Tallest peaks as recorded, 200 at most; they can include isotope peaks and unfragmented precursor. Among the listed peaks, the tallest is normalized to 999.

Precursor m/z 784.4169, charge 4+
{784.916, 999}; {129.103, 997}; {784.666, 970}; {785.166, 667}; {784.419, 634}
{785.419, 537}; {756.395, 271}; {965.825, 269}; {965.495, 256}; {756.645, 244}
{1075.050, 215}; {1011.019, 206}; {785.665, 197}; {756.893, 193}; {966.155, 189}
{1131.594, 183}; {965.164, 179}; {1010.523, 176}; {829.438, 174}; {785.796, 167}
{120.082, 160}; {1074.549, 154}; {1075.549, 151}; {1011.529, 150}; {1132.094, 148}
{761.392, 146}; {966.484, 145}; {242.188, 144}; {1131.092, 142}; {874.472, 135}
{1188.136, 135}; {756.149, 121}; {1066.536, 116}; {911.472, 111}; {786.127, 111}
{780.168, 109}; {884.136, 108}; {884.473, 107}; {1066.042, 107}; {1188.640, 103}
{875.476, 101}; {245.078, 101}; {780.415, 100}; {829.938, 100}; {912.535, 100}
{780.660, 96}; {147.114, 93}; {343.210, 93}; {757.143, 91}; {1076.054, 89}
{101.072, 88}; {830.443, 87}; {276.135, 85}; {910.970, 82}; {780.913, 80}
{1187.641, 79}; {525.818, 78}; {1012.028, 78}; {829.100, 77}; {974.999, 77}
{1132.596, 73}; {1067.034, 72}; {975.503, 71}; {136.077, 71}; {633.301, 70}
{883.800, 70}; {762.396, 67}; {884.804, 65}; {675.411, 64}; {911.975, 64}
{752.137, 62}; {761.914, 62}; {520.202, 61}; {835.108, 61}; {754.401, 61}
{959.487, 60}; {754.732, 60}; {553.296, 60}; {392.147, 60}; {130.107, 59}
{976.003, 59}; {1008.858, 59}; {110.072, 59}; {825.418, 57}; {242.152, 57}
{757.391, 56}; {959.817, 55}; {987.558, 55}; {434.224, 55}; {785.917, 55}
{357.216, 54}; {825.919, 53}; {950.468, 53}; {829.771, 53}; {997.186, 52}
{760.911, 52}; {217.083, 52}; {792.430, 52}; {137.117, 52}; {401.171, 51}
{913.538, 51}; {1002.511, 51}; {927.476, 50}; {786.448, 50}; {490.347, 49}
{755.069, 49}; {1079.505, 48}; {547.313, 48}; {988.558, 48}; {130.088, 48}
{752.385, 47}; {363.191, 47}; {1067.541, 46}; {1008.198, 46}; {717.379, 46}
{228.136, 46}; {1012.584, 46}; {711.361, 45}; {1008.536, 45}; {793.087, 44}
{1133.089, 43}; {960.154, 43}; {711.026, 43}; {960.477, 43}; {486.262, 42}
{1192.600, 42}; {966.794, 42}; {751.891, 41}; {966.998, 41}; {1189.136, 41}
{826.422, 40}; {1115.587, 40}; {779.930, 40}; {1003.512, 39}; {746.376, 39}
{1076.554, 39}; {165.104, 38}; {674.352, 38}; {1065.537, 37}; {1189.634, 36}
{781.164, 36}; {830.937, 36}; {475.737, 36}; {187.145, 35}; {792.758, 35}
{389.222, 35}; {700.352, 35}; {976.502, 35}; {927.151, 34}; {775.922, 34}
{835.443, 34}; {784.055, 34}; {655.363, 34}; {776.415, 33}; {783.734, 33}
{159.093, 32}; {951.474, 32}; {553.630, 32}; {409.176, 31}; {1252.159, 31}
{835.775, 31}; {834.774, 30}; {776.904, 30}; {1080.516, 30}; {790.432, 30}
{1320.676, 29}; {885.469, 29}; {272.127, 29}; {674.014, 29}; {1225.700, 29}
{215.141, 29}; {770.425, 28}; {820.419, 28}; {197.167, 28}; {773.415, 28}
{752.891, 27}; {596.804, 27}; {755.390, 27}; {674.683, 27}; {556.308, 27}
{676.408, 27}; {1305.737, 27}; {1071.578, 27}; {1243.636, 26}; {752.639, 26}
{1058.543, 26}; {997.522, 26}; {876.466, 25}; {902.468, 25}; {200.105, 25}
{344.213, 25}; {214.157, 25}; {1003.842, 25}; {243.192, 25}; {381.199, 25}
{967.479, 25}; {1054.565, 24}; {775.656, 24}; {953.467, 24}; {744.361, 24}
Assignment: IKDEFQLLQAQYHSLKLEC[Carbamidomethyl]DKLASEK (99%)
Mods: carbamidomethylation on C19
Monoisotopic mass: 3133.6118 Da
Precursor error: +8.5 ppm
Matched intensity: 74%
Backbone bonds with an ion: 23 of 25
Protein: TLE family member 5 (TLE5, Q08117)
Protein's organism: Homo sapiens
Annotation: 147.11 y1, 363.19 y3, 434.22 y4, 547.31 y5, 675.41 y6, 790.43 y7, 950.47 y8, 475.74 y8++, 1079.51 y9, 1192.60 y10, 596.80 y10++, 1320.68 y11, 760.91 y13++, 829.44 y14++, 553.30 y14+++, 910.97 y15++, 975.00 y16++, 1010.52 y17++, 674.01 y17+++, 1074.55 y18++, 1131.09 y19++, 754.40 y19+++, 1187.64 y20++, 834.77 y21+++, 883.80 y22+++, 965.16 y24+++, 756.15 y25++++, 242.19 b2, 357.22 b3, 486.26 b4, 761.39 b6, 381.20 b6++, 874.47 b7, 987.56 b8, 129.10 y1-H2O, 130.09 y1-NH3, 773.42 y7-NH3, 751.89 y13-H2O++, 752.39 y13-NH3++, 902.47 y15-NH3++, 1065.54 y18-H2O++, 1066.04 y18-NH3++, 744.36 b6-NH3, 780.17 precursor-NH3++++, 784.42 precursor++++, 200.11 QA internal, 214.16 QL-CO internal, 217.08 SE internal, 242.15 QL internal, 245.08 DE internal, 276.14 FQ internal, 389.22 FQL internal, 392.15 DEF internal, 101.07 immonium Q, 110.07 immonium H, 120.08 immonium F, 136.08 immonium Y, 130.11 y1-H2O isotope, 243.19 b2 isotope, 553.63 y14+++ isotope, 674.35 y17+++ isotope, 674.68 y17+++ 2nd isotope, 676.41 y6 isotope, 752.89 y13-NH3++ isotope, 754.73 y19+++ isotope, 755.07 y19+++ 2nd isotope, 756.40 y25++++ isotope, 756.65 y25++++ 2nd isotope, 756.89 y25++++ 3rd isotope, 762.40 b6 isotope, 780.42 precursor-NH3++++ isotope, 780.66 precursor-NH3++++ 2nd isotope, 780.91 precursor-NH3++++ 3rd isotope, 784.67 precursor++++ isotope, 784.92 precursor++++ 2nd isotope, 785.17 precursor++++ 3rd isotope, 829.94 y14++ isotope, 830.44 y14++ 2nd isotope, 830.94 y14++ 3rd isotope, 835.11 y21+++ isotope, 835.44 y21+++ 2nd isotope, 835.78 y21+++ 3rd isotope, 875.48 b7 isotope, 884.14 y22+++ isotope, 884.47 y22+++ 2nd isotope, 884.80 y22+++ 3rd isotope, 911.47 y15++ isotope, 911.98 y15++ 2nd isotope, 951.47 y8 isotope, 965.50 y24+++ isotope, 965.83 y24+++ 2nd isotope, 966.16 y24+++ 3rd isotope, 975.50 y16++ isotope, 976.00 y16++ 2nd isotope, 976.50 y16++ 3rd isotope, 988.56 b8 isotope, 1011.02 y17++ isotope, 1011.53 y17++ 2nd isotope, 1012.03 y17++ 3rd isotope, 1066.54 y18-NH3++ isotope, 1067.03 y18-NH3++ 2nd isotope, 1067.54 y18-NH3++ 3rd isotope, 1075.05 y18++ isotope, 1075.55 y18++ 2nd isotope, 1076.05 y18++ 3rd isotope, 1080.52 y9 isotope, 1131.59 y19++ isotope, 1132.09 y19++ 2nd isotope, 1132.60 y19++ 3rd isotope, 1188.14 y20++ isotope, 1188.64 y20++ 2nd isotope, 1189.14 y20++ 3rd isotope

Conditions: The biological material was derived from Homo sapiens. Sample conditions: extract: whole proteome; method: triplex SILAC (light/medium/heavy), basic reversed-phase fractionation, Q Exactive; silac mix: light DMSO, medium lenalidomide 1 uM, heavy lenalidomide 10 uM; fraction: 19. The enzyme used for digestion was trypsin. Spectra were acquired by HCD fragmentation.